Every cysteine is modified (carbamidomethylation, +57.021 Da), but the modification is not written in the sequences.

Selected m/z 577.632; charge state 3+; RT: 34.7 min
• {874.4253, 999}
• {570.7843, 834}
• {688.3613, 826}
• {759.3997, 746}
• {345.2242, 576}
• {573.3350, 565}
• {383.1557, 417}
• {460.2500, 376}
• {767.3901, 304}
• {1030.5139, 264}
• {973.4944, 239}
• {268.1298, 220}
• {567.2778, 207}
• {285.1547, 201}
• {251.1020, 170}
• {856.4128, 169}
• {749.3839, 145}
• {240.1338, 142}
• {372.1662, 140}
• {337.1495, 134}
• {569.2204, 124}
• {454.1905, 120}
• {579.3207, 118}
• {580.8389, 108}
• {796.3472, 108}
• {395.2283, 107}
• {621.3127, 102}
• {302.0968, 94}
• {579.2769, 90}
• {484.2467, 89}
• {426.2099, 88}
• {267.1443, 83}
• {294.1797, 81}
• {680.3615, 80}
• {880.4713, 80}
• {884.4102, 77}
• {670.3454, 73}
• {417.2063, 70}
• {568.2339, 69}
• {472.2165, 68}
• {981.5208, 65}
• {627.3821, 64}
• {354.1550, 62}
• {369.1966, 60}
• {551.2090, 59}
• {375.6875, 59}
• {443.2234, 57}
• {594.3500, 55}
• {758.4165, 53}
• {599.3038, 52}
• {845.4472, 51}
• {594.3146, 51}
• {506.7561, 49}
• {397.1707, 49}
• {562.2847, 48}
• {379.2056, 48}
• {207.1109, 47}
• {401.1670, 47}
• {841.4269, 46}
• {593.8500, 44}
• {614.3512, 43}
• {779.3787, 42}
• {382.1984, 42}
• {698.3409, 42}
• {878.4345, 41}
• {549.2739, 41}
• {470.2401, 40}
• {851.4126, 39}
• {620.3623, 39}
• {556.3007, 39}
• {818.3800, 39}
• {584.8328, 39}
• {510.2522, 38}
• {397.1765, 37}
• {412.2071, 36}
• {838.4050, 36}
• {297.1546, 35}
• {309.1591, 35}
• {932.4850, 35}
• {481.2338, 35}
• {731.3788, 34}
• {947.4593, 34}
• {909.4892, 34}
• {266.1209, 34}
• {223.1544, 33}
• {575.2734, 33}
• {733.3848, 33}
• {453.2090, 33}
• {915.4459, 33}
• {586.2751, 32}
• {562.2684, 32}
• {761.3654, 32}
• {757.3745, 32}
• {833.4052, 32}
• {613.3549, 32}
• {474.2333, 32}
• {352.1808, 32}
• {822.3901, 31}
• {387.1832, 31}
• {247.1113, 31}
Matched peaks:
207.11: a2+
294.18: y2+
354.16: b3-H2O+
372.17: b3+
375.69: b6++
395.23: y3+
417.21: b7-H2O++
426.21: b7++
474.23: b8-NH3++
510.25: y4+
549.27: y5-H2O+
567.28: y5+
680.36: y6+
749.38: y7-H2O+
767.39: y7+
833.41: b7-H2O+
851.41: b7+
880.47: y8+
947.46: b8-NH3+
981.52: y9+
Top candidate: AYHIHQTLSLGDTFK
Match confidence: very likely
Mods: none | Elemental formula: C79H119N21O23 | Calculated mass: 1729.8788 Da | Backbone bonds with an ion: 9 of 14 | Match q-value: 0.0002 | Measured neutral mass: 1729.874 Da | Order not shown by the fragments: A1-H3, I4-Q6, F14-K15

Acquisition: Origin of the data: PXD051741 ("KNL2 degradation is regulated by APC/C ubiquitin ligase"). The origin of the sample is Arabidopsis thaliana. Experimental condition: extract: IgG bead affinity purification, in-gel tryptic digest. The proteins underwent trypsin digestion. Instrument | maXis.